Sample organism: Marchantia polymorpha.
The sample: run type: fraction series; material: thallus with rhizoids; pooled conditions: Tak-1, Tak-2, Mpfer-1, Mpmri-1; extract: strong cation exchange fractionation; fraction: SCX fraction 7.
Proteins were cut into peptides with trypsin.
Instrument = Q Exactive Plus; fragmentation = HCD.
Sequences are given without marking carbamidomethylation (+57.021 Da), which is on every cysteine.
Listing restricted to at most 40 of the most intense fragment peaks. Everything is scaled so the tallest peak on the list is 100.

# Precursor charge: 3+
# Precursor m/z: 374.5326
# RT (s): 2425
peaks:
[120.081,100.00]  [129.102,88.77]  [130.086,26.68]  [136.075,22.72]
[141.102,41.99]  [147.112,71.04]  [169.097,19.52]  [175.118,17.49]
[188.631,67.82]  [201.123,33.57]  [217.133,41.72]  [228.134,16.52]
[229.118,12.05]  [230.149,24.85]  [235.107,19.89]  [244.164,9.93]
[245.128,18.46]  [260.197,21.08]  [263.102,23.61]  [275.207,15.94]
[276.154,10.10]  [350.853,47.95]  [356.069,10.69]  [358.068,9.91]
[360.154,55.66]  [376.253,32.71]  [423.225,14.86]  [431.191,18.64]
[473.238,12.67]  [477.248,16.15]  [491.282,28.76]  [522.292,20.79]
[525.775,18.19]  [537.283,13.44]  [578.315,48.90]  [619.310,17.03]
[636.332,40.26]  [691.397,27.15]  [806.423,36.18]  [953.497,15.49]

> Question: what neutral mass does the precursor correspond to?
1120.576 Da, obtained as 3 × (m/z − 1.00728).

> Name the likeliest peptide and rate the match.
APFDLSDTKK - 99%

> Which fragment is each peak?
m/z 120.08: imm(F)
m/z 129.10: y1-H2O+
m/z 147.11: y1+
m/z 188.63: y3++
m/z 360.15: int. PFD
m/z 578.32: y5+
m/z 350.85: y9+++
m/z 141.10: a2+
m/z 217.13: int. PF-CO
m/z 806.42: y7+
m/z 201.12: int. LS
m/z 376.25: y3+
m/z 491.28: y4+
m/z 691.40: y6+
m/z 130.09: y1-NH3+
m/z 230.15: int. TK
m/z 263.10: int. FD
m/z 235.11: int. FD-CO
m/z 169.10: b2+
m/z 431.19: b4+
m/z 245.13: int. PF
m/z 525.78: y9++
m/z 477.25: y8++
m/z 275.21: y2+
m/z 953.50: y8+
m/z 473.24: int. PFDL
m/z 229.12: int. DL